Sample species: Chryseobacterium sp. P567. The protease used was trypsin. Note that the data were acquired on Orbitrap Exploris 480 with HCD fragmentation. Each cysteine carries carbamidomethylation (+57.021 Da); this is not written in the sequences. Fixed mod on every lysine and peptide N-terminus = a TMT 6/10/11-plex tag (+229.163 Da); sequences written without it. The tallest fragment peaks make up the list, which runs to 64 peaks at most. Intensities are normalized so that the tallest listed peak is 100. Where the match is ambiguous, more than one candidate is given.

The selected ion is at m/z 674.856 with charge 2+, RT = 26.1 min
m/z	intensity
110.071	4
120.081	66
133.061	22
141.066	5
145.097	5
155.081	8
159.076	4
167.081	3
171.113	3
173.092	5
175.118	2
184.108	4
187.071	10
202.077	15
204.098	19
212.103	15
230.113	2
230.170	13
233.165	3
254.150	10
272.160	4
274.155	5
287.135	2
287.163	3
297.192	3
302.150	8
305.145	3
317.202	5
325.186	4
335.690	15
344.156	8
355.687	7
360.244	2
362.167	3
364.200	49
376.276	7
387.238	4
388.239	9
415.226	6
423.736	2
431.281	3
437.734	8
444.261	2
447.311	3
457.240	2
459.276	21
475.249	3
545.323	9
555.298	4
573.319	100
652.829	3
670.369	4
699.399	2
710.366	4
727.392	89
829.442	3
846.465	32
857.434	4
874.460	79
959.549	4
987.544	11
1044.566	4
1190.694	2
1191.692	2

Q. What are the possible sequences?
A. SAANPGFIGTAN (99%)

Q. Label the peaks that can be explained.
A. [(120.08, "immonium F"), (133.06, "y1+"), (141.07, "int GT-H2O"), (145.10, "int TA-CO"), (155.08, "int PG"), (159.08, "int GT"), (171.11, "int IG"), (173.09, "int TA"), (184.11, "int NP-CO"), (187.07, "y2-NH3+"), (204.10, "y2+"), (212.10, "int NP"), (230.11, "int GTA"), (230.17, "intact tag"), (254.15, "int IGT-H2O"), (272.16, "int IGT"), (287.14, "y3-H2O+"), (302.15, "int PGF"), (305.15, "y3+"), (317.20, "b1+"), (344.16, "y4-H2O+"), (360.24, "a2+"), (362.17, "y4+"), (388.24, "b2+"), (431.28, "a3+"), (457.24, "y5-H2O+"), (459.28, "b3+"), (475.25, "y5+"), (545.32, "a4+"), (573.32, "b4+"), (670.37, "b5+"), (699.40, "a6+"), (710.37, "b6-NH3+"), (727.39, "b6+"), (846.47, "a7+"), (857.43, "b7-NH3+"), (874.46, "b7+"), (959.55, "a8+"), (987.54, "b8+"), (1044.57, "b9+")]

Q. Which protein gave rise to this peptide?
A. Tetratricopeptide repeat protein (EU348_18265, A0A411DRL9, Chryseobacterium indologenes), residues 95 to 106.

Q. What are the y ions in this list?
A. y1, y2, y3, y4 and y5.

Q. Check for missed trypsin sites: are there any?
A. Zero missed sites.